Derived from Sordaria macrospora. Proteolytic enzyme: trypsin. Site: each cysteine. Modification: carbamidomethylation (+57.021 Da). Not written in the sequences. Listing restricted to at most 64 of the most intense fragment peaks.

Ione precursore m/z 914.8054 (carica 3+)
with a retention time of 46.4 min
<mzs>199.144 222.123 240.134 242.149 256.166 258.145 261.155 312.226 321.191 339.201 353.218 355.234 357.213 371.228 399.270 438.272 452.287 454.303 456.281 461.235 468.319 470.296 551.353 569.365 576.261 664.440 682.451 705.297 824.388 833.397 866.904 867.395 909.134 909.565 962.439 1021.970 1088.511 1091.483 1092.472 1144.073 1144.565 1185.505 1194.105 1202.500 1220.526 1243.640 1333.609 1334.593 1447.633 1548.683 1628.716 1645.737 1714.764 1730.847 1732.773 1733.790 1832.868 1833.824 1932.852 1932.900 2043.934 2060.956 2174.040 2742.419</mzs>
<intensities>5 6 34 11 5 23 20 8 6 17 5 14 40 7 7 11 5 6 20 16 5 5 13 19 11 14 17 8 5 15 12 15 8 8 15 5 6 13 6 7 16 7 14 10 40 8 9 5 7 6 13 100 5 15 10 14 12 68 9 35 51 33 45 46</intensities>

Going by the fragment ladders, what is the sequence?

Precursor neutral mass is 2741.394 Da (m/z 914.8054, charge state 3+).

y ladder from the C-terminus, baseline water + proton = 19.018:
y2 261.155: +242.137 = possibly E + L/I, or K + N (order not shown)
y4 461.235: +200.080 = possibly A + E (order not shown)
y5 576.261: +115.026 = D
y6 705.297: +129.036 = E
y7 833.397: +128.100 = K
y8 962.439: +129.042 = E
y9 1091.483: +129.044 = E
y10 1220.526: +129.043 = E
y11 1333.609: +113.083 = L/I
y13 1548.683: +215.074 = possibly N + T, or Q + S (order not shown)
y14 1645.737: +97.054 = P
y15 1732.773: +87.036 = S
y16 1833.824: +101.051 = T
y17 1932.900: +99.076 = V
y18 2060.956: +128.056 = Q
y19 2174.040: +113.084 = L/I
What is left from the last y ion to MH+: 568.36 = residues left unassigned

Reading from the N-terminal end, the b series starts at a proton (1.007):
b2 258.145: +257.138 = possibly E + K, or R + T (order not shown)
b3 357.213: +99.068 = V
b4 456.281: +99.068 = V
b5 569.365: +113.084 = L/I
b6 682.451: +113.086 = L/I
b8 909.565: +227.114 = possibly L/I + N, or Q + V (order not shown)

What the steps support is [257.138]VVLLQVTSP[215.074]LEEEKED[200.080][242.137]; they leave the rest open. L stands for leucine or isoleucine, which have the same mass.

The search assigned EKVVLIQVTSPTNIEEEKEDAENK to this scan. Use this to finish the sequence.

Gap 257.138 -> EK (257.138)
Gap 215.074 -> TN (215.091)
Gap 200.080 -> AE (200.080)
Gap 242.137 -> NK (242.138)
Its calculated mass is 2741.397 Da, and the precursor gives 2741.394.

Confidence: high
Ions assigned: 199.144: internal VV, 240.134: b2-H2O, 242.149: internal IQ, 258.145: b2, 261.155: y2, 312.226: internal VVL, 339.201: b3-H2O, 355.234: internal LIQ, 357.213: b3, 438.272: b4-H2O, 454.303: internal VLIQ, 456.281: b4, 461.235: y4, 551.353: b5-H2O, 569.365: b5, 576.261: y5, 664.440: b6-H2O, 682.451: b6, 705.297: y6, 833.397: y7, 866.904: y15^2+, 909.134: parent-NH3^3+, 909.565: b8, 962.439: y8, 1021.970: y18-H2O^2+, 1091.483: y9, 1144.073: y20^2+, 1144.565: y20^2+ M+1, 1220.526: y10, 1333.609: y11, 1548.683: y13, 1628.716: y14-NH3, 1645.737: y14, 1714.764: y15-H2O, 1732.773: y15, 1733.790: y15 M+1, 1833.824: y16, 1932.900: y17, 2043.934: y18-NH3, 2060.956: y18, 2174.040: y19